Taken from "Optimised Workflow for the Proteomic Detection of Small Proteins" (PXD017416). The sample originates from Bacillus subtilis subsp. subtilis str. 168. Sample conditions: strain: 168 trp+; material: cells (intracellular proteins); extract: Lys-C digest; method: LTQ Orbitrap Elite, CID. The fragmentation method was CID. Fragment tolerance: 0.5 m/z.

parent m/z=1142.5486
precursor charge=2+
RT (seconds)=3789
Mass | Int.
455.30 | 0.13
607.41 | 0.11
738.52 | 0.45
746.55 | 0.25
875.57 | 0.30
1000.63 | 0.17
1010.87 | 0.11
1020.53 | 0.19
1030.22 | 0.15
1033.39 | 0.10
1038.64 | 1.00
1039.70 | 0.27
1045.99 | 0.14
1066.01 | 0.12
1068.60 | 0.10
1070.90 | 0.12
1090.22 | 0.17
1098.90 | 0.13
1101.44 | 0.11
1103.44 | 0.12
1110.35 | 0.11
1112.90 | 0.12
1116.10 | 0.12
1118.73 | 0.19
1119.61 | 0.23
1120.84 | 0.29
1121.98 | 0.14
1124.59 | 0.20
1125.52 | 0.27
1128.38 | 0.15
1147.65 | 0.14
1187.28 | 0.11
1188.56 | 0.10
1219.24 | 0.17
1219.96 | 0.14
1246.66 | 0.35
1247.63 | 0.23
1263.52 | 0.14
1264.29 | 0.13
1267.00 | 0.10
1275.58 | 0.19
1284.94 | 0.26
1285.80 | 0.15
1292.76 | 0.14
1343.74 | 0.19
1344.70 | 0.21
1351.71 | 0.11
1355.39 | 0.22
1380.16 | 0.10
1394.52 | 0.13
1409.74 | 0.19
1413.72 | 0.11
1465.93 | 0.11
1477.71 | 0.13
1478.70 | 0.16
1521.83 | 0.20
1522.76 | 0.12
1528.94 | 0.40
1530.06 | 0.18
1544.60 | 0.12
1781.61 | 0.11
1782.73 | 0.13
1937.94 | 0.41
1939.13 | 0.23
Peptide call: [+26.0157]-AIDESTIDEFVYENEGVSLK (prob. 0.90)
Modifications: an acetaldehyde adduct on the N-terminus | Calculated mass: 2283.0794 Da | Precursor error: +1.4 ppm | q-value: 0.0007 | From protein: Biotin carboxyl carrier protein of acetyl-CoA carboxylase (accB, P49786) | Neutral mass: 2283.083 Da | Order not fixed by the main ion series: A1-E4, S5-I7, N14-V17, S18-K20
Fragment annotation: 455.30 = b4+; 738.52 = b7-H2O+; 746.55 = y7+; 875.57 = y8+; 1000.63 = b9+; 1020.53 = y9-H2O+; 1038.64 = y9+; 1039.70 = y9+ isotope; 1119.61 = a10+ or y10-H2O+; 1147.65 = b10+; 1246.66 = b11+; 1247.63 = b11+ isotope; 1409.74 = b12+; 1413.72 = y12+; 1528.94 = y13+; 1530.06 = y13+ isotope; 1937.94 = b17+; 1939.13 = b17+ isotope